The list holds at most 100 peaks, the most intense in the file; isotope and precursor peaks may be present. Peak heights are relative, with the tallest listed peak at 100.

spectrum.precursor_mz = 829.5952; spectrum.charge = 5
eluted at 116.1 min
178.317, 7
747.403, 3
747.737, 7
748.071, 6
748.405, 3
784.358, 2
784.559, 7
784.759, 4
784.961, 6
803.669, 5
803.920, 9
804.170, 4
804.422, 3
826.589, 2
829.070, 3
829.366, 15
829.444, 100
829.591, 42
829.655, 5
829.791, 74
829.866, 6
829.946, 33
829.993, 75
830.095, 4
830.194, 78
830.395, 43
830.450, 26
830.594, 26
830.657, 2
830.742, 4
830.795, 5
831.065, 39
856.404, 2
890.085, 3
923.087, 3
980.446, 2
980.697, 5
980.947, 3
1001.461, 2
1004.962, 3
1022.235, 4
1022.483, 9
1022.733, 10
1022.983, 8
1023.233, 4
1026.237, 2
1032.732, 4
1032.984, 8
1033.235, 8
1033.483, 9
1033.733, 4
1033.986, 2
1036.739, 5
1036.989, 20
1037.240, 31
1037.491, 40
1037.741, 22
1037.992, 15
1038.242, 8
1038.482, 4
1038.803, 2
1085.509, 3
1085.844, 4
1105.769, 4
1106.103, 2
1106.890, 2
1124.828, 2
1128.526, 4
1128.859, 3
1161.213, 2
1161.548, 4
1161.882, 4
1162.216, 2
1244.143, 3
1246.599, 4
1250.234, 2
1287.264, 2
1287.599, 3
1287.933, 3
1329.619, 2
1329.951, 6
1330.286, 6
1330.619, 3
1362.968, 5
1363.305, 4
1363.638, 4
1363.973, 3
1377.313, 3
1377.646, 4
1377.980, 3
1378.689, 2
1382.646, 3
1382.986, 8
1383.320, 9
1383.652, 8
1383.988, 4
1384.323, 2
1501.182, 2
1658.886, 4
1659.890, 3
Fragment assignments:
ion	m/z
y22^3	890.085
y35^5	784.358
z23^3	923.087
c32^3	1161.213
c36^3	1329.619
parent^5	829.591
parent^4	1036.739
y35^5+i	784.559
y35^5+2i	784.759
y35^5+3i	784.961
parent^5+i	829.791
parent^5+2i	829.993
parent^5+3i	830.194
parent^4+i	1036.989
parent^4+2i	1037.240
parent^4+3i	1037.491
c32^3+i	1161.548
c32^3+2i	1161.882
c32^3+3i	1162.216
c36^3+i	1329.951
c36^3+2i	1330.286
c36^3+3i	1330.619
Leading candidate: LLPGALGHADSAEEDSFTDGLLDC(cam)PHYTRPEVYVDQR
Est. probability: 90%
Alternatives: none
PTMs: carbamidomethylation on C24; Elemental formula: C180H271N49O62S; Precursor error: +2.8 ppm; Explained intensity: 41%; Cleavages seen: 5 of 36; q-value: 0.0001; Neutral mass: 4142.940 Da; Residues whose order the peaks leave open: P3-E14, S16-V32, Y33-Q36

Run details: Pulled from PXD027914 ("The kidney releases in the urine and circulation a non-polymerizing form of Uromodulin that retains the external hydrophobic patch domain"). Recorded for this sample: organism: Homo sapiens; method: Orbitrap Fusion Lumos, trypsin digest, EThcD. Digestion was done with trypsin. The method of fragmentation was EThcD.